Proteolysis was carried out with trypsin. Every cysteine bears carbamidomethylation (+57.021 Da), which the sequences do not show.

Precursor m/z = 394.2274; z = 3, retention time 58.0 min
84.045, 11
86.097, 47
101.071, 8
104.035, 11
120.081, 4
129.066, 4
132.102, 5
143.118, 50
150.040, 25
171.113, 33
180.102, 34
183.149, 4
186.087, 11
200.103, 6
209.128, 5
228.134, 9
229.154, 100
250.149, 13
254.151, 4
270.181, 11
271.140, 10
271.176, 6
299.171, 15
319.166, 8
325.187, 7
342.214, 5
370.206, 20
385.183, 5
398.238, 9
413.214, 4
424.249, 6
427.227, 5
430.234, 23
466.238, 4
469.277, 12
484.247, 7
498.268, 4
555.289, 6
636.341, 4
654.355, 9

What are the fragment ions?
84.045 -> imm Q-NH3, 86.097 -> imm L/I, 101.071 -> imm Q, 129.066 -> int. AG, 132.102 -> y1, 143.118 -> a2, 171.113 -> b2, 186.087 -> int. GQ, 200.103 -> int. AGA, 228.134 -> int. VAG, 229.154 -> y2, 270.181 -> b3, 271.140 -> int. AGAA, 299.171 -> int. IGQ, 398.238 -> b5, 469.277 -> b6, 636.341 -> b9-H2O, 654.355 -> b9

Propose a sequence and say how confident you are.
{"AVVAGAAGGIGQPL": "99%"}

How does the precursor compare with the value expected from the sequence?
We calculate m/z 394.2277, so the error is -0.7 ppm.

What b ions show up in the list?
b2, b3, b5, b6 and b9.

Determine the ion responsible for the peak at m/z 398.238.
The identity of the m/z 398.238 peak is b5: the first 5 residues (AVVAG), charge 1+.